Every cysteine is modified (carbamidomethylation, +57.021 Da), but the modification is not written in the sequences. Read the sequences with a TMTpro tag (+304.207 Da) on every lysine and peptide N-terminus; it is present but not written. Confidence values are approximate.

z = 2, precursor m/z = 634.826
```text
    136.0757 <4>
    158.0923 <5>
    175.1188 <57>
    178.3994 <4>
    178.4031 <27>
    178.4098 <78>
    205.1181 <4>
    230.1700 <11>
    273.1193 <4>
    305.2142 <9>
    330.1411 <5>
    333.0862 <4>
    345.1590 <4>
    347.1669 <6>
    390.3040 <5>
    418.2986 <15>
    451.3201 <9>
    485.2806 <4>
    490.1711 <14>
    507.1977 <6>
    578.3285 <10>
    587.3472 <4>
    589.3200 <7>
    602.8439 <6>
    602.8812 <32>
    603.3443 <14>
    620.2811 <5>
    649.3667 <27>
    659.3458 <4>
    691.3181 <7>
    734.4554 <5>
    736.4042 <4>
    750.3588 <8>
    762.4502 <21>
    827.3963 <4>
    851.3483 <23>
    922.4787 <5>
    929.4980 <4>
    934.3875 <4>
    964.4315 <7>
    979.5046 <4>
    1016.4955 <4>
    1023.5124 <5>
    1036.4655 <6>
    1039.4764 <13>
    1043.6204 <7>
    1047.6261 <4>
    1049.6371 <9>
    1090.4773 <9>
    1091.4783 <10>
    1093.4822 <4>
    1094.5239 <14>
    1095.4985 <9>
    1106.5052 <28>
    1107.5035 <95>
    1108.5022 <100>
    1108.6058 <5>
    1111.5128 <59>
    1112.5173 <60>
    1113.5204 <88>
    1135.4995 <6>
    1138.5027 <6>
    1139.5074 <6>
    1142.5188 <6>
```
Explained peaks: y1 +R at 175.1188, y3 +GD at 347.1669, y4 +C at 507.1977, y5 +I at 620.2811, y6 +A at 691.3181, y7 +C at 851.3483, b1 +L at 418.2986, b2 +C at 578.3285, b3 +A at 649.3667, b4 +I at 762.4502, b5 +C at 922.4787, b6 +G at 979.5046, b7 +D at 1094.5239, y1-NH3 at 158.0923, y2-NH3 at 273.1193, y3-NH3 at 330.1411, y4-NH3 at 490.1711, a1 at 390.3040, a4 at 734.4554, int. CGD at 333.0862, int. CAI at 345.1590, whole tag at 305.2142
ID: LCAICGDR 0.50 or ICAICGDR 0.50
I/L variants: identical fragment masses.

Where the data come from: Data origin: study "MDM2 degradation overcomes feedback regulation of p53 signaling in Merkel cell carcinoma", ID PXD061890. The material is from Homo sapiens. Proteolytic enzyme: trypsin. The instrument was Orbitrap Fusion Lumos, and the fragmentation method was HCD.